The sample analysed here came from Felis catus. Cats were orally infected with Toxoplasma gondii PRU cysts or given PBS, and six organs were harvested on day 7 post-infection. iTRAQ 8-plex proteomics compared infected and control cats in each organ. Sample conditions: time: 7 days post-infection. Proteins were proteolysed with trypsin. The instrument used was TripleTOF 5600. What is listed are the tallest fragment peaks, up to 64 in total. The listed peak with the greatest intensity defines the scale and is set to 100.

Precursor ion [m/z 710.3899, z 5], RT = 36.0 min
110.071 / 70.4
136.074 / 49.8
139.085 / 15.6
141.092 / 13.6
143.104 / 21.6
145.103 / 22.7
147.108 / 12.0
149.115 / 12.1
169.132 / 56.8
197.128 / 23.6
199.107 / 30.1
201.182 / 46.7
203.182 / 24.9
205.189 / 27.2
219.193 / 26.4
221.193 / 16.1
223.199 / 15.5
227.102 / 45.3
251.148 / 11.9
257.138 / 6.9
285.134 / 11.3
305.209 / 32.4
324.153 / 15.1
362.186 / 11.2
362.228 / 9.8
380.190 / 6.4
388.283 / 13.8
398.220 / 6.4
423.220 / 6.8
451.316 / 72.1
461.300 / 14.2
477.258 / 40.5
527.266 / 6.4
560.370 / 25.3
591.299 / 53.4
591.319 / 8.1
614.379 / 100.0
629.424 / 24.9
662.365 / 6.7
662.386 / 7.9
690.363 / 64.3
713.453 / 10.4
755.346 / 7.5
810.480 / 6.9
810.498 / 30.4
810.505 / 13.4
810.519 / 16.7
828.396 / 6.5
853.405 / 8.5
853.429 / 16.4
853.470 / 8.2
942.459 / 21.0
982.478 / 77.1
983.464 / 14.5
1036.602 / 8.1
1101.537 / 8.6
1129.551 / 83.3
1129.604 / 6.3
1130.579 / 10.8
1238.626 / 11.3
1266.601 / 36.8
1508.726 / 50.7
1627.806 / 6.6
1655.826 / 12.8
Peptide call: (itraq8)-GDNVYEFHLEFLDPVK(itraq8)PEPVYK(itraq8), probability 99%
Modifications: an iTRAQ 8-plex tag on the N-terminus, an iTRAQ 8-plex tag on K16 and an iTRAQ 8-plex tag on K22; Chemical formula: C146[13C]21H251N36[15N]3O45; Mass error: -1.0 ppm; Explained intensity: 69%; Cleavages seen: 16 of 21; Protein: Very-long-chain (3R)-3-hydroxyacyl-CoA dehydratase (HACD3, A0ABI7Y8X5); Position in protein: 51-72
Fragment annotation: 451.316 (y1), 614.379 (y2), 713.453 (y3), 810.505 (y4), 1036.602 (y6), 362.228 (b1), 477.258 (b2), 591.299 (b3), 690.363 (b4), 853.429 (b5), 982.478 (b6), 1129.551 (b7), 1266.601 (b8), 1508.726 (b10), 1655.826 (b11), 828.396 (b11^2+), 942.459 (b13^2+), 1627.806 (a11), 169.132 (PV-CO internal), 197.128 (PV internal), 199.107 (PE-CO internal), 227.102 (PE internal), 251.148 (HL internal), 257.138 (FH-CO internal), 285.134 (FH internal), 324.153 (PEP internal), 380.190 (HLE internal), 398.220 (FHL internal), 423.220 (PEPV internal), 629.424 (PVK(itraq8) internal), 110.071 (imm. H), 136.074 (imm. Y), 305.209 (tag ion)